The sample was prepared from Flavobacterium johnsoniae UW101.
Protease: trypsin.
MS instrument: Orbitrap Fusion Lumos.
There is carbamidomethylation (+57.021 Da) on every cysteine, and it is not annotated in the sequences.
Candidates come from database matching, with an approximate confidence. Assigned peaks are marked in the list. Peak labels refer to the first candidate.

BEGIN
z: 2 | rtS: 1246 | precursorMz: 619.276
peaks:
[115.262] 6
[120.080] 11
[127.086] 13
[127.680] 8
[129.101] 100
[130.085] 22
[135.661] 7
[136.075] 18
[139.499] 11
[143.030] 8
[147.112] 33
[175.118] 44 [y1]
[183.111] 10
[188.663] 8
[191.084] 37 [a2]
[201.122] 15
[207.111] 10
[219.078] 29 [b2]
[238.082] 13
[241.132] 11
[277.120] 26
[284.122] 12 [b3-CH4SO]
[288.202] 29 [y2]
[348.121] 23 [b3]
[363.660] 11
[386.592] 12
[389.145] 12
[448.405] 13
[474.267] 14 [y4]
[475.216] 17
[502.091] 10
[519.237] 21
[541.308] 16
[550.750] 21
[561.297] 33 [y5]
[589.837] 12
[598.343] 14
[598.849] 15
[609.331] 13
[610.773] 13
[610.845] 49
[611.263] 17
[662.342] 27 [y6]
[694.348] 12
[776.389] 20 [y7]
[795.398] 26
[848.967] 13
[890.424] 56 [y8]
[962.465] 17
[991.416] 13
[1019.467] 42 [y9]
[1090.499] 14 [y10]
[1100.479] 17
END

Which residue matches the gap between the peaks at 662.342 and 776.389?
Here the gap is 114.047, a match for asparagine (N) with its residue mass of 114.043.

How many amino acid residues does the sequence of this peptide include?
It has 11 residues.

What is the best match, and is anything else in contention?
M(ox)AENNTSGEIR, confident